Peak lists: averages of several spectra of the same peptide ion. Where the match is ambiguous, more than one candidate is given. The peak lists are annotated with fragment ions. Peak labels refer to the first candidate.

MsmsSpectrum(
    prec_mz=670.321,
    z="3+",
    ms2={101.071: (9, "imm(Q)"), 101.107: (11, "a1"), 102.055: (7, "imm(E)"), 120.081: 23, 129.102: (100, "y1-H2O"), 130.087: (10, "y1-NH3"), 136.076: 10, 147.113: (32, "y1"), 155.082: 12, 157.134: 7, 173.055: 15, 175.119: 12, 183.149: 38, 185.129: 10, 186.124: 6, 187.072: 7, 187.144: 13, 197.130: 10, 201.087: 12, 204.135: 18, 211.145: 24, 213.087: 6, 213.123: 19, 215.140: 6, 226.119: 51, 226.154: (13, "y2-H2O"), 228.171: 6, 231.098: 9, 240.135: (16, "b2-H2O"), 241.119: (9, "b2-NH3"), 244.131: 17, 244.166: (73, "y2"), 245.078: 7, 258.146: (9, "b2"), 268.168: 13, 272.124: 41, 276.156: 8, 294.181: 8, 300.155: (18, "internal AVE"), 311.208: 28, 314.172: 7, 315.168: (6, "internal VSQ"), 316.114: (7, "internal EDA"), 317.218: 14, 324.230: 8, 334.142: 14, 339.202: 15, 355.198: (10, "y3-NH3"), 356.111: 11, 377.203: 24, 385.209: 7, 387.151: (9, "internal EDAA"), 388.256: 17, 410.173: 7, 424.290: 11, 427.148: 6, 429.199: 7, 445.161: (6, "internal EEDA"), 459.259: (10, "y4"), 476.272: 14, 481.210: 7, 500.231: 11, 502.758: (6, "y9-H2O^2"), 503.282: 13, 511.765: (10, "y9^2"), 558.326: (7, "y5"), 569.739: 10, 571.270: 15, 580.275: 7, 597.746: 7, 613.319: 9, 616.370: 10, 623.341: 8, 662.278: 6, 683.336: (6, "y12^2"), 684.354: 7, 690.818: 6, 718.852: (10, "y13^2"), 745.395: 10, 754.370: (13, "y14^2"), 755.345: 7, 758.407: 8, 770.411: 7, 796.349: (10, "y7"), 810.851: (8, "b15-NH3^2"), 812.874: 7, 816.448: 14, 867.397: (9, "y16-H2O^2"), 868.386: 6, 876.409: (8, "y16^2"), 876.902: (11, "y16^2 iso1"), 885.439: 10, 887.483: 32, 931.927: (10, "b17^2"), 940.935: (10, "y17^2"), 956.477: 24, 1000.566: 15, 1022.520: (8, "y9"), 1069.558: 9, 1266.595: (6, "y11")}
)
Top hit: KEEDAAVEDLLAEVSQPK and a potassium ion in place of a proton (+37.956 Da), position not fixed by the fragments
Confidence: secure
Other contenders: none in contention

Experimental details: The biological material was derived from Escherichia coli. Fragmentation: HCD.